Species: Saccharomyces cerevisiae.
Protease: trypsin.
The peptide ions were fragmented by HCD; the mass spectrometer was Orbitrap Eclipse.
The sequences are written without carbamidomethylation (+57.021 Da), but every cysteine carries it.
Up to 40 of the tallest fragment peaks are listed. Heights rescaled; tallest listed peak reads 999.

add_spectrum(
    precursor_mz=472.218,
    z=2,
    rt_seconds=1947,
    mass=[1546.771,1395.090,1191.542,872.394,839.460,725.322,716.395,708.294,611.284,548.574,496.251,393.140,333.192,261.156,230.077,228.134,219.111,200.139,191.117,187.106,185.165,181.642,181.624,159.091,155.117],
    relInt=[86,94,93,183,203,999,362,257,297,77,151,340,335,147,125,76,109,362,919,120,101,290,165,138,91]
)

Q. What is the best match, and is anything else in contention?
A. AFNDYWK
Conf.: firm
Lower-ranked matches: none found

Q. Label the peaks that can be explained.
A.
m/z 159.091: immonium W
m/z 191.117: a2
m/z 219.111: b2
m/z 230.077: int. ND
m/z 333.192: y2
m/z 393.140: int. NDY
m/z 496.251: y3
m/z 611.284: y4
m/z 708.294: y5-NH3
m/z 725.322: y5
m/z 872.394: y6

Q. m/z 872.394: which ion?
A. Peak m/z 872.394 -> y6: the last 6 residues (FNDYWK), charge 1+.

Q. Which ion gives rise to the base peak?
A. The m/z 725.322 peak is y5, meaning the last 5 residues (NDYWK), charge 1+.

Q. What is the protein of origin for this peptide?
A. Probable family 17 glucosidase SCW4 (SCW4, P53334), residues 363 to 369.

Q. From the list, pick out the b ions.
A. b2.